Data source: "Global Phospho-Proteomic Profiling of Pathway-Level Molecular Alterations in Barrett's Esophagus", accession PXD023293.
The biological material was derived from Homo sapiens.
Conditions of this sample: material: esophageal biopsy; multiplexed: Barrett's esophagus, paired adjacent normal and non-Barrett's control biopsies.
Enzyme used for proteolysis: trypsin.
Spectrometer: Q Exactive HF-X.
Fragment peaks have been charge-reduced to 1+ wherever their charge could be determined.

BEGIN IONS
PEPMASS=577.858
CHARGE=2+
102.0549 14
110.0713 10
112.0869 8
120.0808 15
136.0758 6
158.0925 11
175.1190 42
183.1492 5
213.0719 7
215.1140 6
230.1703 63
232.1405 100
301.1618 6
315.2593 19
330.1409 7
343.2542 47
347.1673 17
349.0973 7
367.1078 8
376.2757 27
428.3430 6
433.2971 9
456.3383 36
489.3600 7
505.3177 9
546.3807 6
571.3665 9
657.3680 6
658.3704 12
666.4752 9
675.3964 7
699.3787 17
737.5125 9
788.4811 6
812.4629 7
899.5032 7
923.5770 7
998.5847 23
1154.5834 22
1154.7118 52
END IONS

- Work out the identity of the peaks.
  175.1190 (y1 +R), 232.1405 (y2 +G), 347.1673 (y3 +N[Deamidated]), 699.3787 (y7), 812.4629 (y8 +L), 343.2542 (b1 +[TMT6plex]-L), 456.3383 (b2 +L), 666.4752 (b4 +PL), 737.5125 (b5 +A), 923.5770 (b7 +AN[Deamidated]), 158.0925 (y1-NH3), 215.1140 (y2-NH3), 330.1409 (y3-NH3), 315.2593 (a1), 428.3430 (a2), 1154.7118 (p), 112.0869 (imm. R-NH3), 230.1703 (intact tag)

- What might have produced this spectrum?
  [TMT6plex]-LLPLAAN[Deamidated]GR (99%)

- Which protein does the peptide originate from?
  UPF0598 protein C8orf82 (C8orf82, Q6P1X6), residues 145 to 153.